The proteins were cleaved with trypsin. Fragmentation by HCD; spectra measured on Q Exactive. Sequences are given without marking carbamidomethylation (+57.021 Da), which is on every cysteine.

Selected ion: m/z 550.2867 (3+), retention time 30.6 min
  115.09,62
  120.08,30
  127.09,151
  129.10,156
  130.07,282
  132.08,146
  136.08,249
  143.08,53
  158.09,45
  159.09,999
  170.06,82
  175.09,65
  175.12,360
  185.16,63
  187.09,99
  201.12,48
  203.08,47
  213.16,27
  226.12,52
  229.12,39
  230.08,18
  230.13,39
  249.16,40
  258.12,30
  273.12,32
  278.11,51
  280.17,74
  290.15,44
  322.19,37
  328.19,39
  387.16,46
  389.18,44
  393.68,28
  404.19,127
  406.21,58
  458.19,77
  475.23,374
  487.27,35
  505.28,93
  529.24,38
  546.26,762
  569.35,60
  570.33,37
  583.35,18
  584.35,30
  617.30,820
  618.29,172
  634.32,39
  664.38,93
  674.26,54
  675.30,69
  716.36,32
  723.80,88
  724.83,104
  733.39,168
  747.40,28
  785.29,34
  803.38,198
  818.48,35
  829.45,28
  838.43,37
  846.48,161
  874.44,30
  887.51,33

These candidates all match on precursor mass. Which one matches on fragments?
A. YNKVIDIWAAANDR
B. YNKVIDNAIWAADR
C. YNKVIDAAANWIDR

(A)

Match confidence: almost certain, 99%
Assigned peaks: [(115.09, "internal AA-CO"), (136.08, "imm. Y"), (143.08, "internal AA"), (158.09, "y1-NH3"), (159.09, "imm. W"), (175.12, "y1"), (185.16, "internal VI-CO"), (201.12, "internal ID-CO"), (213.16, "internal VI"), (229.12, "internal ID"), (230.08, "internal ND"), (230.13, "internal WA-CO"), (258.12, "internal WA"), (273.12, "y2-NH3"), (278.11, "b2"), (290.15, "y2"), (328.19, "internal VID"), (387.16, "y3-NH3"), (389.18, "b3-NH3"), (393.68, "y7-NH3++"), (404.19, "y3"), (406.21, "b3"), (458.19, "y4-NH3"), (475.23, "y4"), (487.27, "b4-H2O"), (505.28, "b4"), (529.24, "y5-NH3"), (546.26, "y5"), (617.30, "y6"), (716.36, "b6-NH3"), (733.39, "b6"), (803.38, "y7"), (818.48, "a7"), (829.45, "b7-NH3"), (846.48, "b7")]